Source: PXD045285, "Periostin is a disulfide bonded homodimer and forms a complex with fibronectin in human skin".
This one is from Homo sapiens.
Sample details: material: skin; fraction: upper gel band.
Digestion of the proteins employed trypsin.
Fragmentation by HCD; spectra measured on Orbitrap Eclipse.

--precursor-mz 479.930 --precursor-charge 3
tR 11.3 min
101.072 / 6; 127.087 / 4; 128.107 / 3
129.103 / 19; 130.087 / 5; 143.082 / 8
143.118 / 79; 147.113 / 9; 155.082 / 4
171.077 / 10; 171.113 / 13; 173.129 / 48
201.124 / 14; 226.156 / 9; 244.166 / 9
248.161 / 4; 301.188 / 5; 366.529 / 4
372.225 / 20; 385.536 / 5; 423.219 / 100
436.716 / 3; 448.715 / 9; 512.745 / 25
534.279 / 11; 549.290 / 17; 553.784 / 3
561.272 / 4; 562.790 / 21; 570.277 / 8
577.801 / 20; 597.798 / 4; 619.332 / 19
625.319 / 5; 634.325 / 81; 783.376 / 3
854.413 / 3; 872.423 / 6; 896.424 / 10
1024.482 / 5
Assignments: 129.103 is y1-H2O+, 130.087 is y1-NH3+, 147.113 is y1+, 173.129 is a2+, 201.124 is b2+, 248.161 is y2+, 534.279 is y9++, 553.784 is y10-H2O++, 562.790 is y10++, 619.332 is y11++
Best candidate: TVIGPDGH(cam)KEVTK [very low]; else TVIGPDGHK(cam)EVTK [very low]
The fragments leave the site open.